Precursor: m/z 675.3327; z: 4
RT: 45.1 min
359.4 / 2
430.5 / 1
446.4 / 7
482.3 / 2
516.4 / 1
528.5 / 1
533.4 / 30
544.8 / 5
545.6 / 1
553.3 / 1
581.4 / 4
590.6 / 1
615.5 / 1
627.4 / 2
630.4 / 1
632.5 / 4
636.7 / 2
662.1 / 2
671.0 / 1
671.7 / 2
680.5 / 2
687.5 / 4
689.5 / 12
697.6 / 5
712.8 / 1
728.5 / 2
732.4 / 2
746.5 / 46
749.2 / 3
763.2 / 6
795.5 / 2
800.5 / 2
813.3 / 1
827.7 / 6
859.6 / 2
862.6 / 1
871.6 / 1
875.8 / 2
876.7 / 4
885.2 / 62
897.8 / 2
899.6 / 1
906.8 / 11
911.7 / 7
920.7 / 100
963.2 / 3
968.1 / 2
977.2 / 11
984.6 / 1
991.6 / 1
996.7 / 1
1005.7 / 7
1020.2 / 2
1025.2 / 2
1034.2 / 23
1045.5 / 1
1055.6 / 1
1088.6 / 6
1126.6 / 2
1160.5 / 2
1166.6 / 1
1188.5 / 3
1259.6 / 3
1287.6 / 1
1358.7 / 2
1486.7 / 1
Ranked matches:
#1 GGTEHVVDEIERAMEDAIGGVSSALR (99%)
Monoisotopic mass: 2697.3028 Da | Mass error: -0.4 ppm | Matched intensity: 78% | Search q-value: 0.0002 | Order not fixed by the main ion series: G1-V6, E9-A13, A24-R26
Matched peaks:
- 359.4: y3
- 446.4: y4
- 533.4: y5
- 581.4: b6
- 632.5: y6
- 680.5: b7
- 689.5: y7
- 697.6: b13++
- 746.5: y8
- 763.2: b14++
- 795.5: b8
- 827.7: b15++
- 859.6: y9
- 885.2: b16++
- 911.7: b17-H2O++
- 920.7: b17++
- 968.1: b18-H2O++
- 977.2: b18++
- 1005.7: b19++
- 1034.2: b20++

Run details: Conditions of this sample: run type: fraction series; organism: Candidatus Nanohaloarchaeum antarcticus with Halorubrum lacusprofundi (enrichment co-culture); material: cells (whole cell protein extract); extract: SDS-PAGE gel slice, in-gel trypsin digest; fraction: gel slice below 52 kDa. The peptides result from digestion with trypsin. Mass spectrometer used: Orbitrap Fusion Lumos. Fragments were measured at unit resolution, so match them within 0.5 m/z.